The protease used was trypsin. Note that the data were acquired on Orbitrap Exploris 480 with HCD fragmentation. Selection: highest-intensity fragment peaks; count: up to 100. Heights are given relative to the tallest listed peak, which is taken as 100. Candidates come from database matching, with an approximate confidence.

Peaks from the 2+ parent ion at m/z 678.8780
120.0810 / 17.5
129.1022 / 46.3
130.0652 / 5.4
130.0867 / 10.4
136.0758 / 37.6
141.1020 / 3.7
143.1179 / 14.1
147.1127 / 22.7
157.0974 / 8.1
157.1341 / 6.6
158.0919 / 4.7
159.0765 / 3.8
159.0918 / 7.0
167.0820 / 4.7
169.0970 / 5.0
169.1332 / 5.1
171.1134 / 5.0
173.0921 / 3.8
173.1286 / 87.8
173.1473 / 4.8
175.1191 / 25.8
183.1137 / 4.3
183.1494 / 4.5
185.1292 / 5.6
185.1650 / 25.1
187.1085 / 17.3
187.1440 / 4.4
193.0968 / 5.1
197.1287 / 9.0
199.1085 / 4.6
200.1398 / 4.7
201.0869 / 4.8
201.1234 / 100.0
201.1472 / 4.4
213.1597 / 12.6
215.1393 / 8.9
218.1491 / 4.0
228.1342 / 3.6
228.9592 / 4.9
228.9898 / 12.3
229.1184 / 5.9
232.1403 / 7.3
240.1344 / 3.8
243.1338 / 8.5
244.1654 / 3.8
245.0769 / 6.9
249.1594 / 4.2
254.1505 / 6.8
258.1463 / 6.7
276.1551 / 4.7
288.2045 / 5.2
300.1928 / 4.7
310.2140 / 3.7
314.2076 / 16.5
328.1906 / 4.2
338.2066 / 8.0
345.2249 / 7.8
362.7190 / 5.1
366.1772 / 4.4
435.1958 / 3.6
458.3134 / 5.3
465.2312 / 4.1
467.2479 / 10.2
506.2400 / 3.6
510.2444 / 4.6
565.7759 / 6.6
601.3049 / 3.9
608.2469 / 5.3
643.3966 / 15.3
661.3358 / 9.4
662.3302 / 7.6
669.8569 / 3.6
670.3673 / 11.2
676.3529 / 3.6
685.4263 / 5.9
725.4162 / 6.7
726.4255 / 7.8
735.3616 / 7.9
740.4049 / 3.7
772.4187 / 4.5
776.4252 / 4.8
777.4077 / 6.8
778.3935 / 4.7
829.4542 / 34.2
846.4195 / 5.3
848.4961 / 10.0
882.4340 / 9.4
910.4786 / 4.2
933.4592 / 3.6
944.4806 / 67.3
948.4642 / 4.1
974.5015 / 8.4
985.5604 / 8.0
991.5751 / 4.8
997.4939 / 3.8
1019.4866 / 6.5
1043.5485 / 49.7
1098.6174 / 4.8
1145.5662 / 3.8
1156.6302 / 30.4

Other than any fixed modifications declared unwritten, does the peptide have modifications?
No, there is none to report.

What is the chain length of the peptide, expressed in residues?
Its length is 13 residues.

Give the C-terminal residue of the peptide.
It is arginine (R).

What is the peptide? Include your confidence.
1. TVIVDGEGQILGR | 99%

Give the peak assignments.
143.1179 is LG-28 internal, 158.0919 is y1-17, 171.1134 is LG internal, 173.1286 is a2, 175.1191 is y1, 183.1137 is b2-18, 185.1650 is VI-28 internal, 201.1234 is b2, 213.1597 is VI internal, 232.1403 is y2, 314.2076 is b3, 345.2249 is y3, 458.3134 is y4, 670.3673 is prec-17^2, 829.4542 is y8, 944.4806 is y9, 1043.5485 is y10, 1156.6302 is y11

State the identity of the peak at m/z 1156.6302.
What appears at m/z 1156.6302 is y11, namely the last 11 residues (IVDGEGQILGR), charge 1+.

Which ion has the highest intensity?
m/z 201.1234 represents b2, namely the first 2 residues (TV), charge 1+.

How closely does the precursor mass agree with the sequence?
Error +0.4 ppm vs. calculated m/z 678.8777.

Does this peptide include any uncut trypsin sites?
None were missed.